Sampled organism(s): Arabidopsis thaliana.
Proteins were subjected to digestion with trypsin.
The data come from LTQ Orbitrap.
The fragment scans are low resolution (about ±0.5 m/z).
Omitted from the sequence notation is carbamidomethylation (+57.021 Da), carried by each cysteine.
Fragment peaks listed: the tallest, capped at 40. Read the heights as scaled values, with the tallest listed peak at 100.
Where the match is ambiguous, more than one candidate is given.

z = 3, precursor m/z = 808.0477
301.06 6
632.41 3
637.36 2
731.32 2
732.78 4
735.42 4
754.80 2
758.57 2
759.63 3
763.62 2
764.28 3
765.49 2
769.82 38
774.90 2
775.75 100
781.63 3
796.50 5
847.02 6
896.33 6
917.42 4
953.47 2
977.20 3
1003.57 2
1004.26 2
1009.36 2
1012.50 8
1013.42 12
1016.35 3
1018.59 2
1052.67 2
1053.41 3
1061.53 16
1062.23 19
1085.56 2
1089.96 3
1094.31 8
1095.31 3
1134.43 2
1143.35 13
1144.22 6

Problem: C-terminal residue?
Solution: K = lysine.

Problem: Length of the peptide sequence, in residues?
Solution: A total of 21 residues.

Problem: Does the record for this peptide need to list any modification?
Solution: Yes. Mods: phosphorylation on S18.

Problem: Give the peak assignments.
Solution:
735.42,y6
1061.53,y19++
1143.35,y20++ +Y
301.06,b2 +HY
632.41,b5 +SED
731.32,b6 +V
917.42,b8 +GE
1016.35,b9 +V
637.36,y6-H3PO4
1012.50,y19-H3PO4++
1052.67,y19-H2O++
1094.31,y20-H3PO4++
977.20,b18-H3PO4++
775.75,precursor-H3PO4+++

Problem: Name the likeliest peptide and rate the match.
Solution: HYSEDVGEVQASQEKPVS(ph)PKK (98%)

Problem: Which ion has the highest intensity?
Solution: The signal at m/z 775.75 corresponds to precursor-H3PO4+++, namely the whole peptide after loss of phosphoric acid.

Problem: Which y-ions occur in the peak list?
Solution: y6, y19 and y20.

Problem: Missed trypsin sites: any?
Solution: No cut occurred after K20, so the count is 1.